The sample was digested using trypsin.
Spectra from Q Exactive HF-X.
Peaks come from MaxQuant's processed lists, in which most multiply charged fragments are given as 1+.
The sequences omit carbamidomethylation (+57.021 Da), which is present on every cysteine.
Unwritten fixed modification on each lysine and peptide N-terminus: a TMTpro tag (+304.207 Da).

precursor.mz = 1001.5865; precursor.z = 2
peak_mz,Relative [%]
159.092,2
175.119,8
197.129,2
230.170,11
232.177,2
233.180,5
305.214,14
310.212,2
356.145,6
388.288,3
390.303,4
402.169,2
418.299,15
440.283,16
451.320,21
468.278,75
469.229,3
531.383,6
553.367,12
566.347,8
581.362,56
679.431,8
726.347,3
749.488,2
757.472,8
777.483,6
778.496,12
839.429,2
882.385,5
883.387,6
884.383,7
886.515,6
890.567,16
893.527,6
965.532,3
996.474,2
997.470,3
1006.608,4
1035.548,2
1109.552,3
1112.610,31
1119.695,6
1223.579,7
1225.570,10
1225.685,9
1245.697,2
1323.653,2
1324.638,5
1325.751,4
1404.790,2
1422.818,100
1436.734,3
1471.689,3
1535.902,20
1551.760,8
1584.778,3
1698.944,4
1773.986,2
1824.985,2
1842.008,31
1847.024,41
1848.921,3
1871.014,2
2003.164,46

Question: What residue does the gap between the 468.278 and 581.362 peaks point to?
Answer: Gap: 113.084 | Match: leucine or isoleucine (L/I) | Residue mass: 113.084

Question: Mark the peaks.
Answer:
175.119: y1 +R
757.472: y6
886.515: y7 +E
1112.610: y9 +PE
1225.685: y10 +I
468.278: b1 +Y
581.362: b2 +I
777.483: b4 +PV
890.567: b5 +I
1245.697: b8 +PEE
1404.790: y12-NH3
440.283: a1
553.367: a2
749.488: a4
310.212: internal IPV
356.145: internal PEE
469.229: internal IPEE
726.347: internal PEELWA
159.092: imm. W
305.214: cleaved tag

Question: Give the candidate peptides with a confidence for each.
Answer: YIPVIPEELWALVR - confident, 99%

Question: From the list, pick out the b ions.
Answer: b1, b2, b4, b5 and b8.

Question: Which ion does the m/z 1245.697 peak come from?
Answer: Assignment for m/z 1245.697: b8, i.e. the first 8 residues (YIPVIPEE), charge 1+.

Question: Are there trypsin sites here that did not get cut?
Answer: Zero.